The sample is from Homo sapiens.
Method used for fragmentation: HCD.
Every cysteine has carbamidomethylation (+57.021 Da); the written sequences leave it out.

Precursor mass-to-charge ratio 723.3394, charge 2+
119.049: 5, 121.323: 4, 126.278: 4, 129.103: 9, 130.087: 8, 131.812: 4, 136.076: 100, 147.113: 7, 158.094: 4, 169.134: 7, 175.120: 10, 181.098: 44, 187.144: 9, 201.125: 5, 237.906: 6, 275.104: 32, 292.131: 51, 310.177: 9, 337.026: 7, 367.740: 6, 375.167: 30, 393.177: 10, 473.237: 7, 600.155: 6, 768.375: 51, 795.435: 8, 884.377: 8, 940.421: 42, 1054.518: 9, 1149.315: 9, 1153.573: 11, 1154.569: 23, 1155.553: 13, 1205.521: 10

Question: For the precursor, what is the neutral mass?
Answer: Result 1444.664 Da; calc: (m/z − 1.00728) × 2.

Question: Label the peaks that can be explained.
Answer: 147.113 y1+ +K, 310.177 y2+ +Y, 473.237 y3+ +Y, 768.375 y6+ +HAS, 940.421 y8+ +GN(+0.98), 1154.569 y10+ +TI, 292.131 b2+ +YQ, 393.177 b3+ +T, 129.103 y1-H2O+, 130.087 y1-NH3+, 275.104 b2-NH3+, 375.167 b3-H2O+, 136.076 Y immonium

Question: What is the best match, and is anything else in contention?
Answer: YQTIGN(+0.98)HASYYK
Confidence: very high
Lower-ranked matches: nothing close

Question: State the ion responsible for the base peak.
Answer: The ion Y immonium accounts for m/z 136.076: the immonium ion of tyrosine.

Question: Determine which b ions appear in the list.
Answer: b2 and b3.

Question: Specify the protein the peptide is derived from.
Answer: 26S proteasome non-ATPase regulatory subunit 13 (PSMD13, Q9UNM6), residues 163 to 174.